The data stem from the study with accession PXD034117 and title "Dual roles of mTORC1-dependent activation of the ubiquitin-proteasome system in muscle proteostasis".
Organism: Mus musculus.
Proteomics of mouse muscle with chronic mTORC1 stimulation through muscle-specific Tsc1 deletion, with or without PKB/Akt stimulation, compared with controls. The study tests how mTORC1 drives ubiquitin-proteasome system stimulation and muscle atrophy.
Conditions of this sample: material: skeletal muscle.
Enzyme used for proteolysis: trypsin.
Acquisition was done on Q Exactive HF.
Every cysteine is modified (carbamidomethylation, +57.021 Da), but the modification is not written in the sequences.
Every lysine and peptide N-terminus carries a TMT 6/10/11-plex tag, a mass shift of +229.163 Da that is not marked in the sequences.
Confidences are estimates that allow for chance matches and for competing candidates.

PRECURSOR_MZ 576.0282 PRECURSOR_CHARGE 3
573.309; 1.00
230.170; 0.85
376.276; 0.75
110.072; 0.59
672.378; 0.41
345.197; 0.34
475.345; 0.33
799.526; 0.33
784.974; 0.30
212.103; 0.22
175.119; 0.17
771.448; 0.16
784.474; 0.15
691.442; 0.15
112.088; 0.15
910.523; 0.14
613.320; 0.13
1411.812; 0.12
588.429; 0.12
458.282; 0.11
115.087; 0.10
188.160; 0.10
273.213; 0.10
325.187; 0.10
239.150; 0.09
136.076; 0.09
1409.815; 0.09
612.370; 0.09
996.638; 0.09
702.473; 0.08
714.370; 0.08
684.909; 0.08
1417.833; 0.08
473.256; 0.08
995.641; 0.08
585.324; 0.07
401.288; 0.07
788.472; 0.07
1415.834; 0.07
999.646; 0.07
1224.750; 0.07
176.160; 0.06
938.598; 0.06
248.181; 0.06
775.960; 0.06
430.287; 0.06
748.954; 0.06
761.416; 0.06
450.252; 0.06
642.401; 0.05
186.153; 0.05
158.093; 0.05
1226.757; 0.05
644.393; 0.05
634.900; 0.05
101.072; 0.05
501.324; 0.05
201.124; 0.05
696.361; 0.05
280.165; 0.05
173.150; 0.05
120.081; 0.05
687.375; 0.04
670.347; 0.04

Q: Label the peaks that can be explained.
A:
376.276	y(1)+
475.345	y(2)+
588.429	y(3)+
702.473	y(4)+
799.526	y(5)+
634.900	y(9)++
691.442	y(10)++
345.197	b(1)+
458.282	b(2)+
573.309	b(3)+
672.378	b(4)+
771.448	b(5)+
938.598	y(6)-NH3+
910.523	b(6)-NH3+
430.287	a(2)+
212.103	internal PN
325.187	internal PNI
112.088	Imm-R-NH3
230.170	tag ion

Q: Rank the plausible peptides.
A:
1) DIDVVRPNIVK: confident, 99%